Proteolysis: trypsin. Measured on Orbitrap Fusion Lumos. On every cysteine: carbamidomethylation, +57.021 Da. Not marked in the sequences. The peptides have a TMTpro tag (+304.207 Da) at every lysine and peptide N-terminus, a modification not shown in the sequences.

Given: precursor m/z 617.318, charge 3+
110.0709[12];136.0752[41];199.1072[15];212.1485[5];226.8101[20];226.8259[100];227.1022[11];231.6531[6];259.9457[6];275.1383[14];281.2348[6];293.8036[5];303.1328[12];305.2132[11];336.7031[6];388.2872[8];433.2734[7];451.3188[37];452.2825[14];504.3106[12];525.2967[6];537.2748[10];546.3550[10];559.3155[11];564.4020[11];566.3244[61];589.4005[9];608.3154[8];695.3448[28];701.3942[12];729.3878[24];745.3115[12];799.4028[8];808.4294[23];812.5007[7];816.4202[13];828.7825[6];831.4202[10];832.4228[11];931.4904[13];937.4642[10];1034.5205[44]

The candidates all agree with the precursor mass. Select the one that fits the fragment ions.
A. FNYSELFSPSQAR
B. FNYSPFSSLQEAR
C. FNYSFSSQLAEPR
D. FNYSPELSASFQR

Answer: D
The number of matched b and y ions is 5 for A, 6 for B, 5 for C and 10 for D.

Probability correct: 0.99
Peak assignments:
566.3244 b(2)
1034.5205 y(9)
136.0752 imm(Y)
695.3448 y(6)
729.3878 b(3)
808.4294 y(7)
199.1072 internal PE-CO
452.2825 b(1)
816.4202 b(4)
701.3942 a(3)
227.1022 internal PE
305.2132 intact tag
937.4642 y(8)
537.2748 y(4)
608.3154 y(5)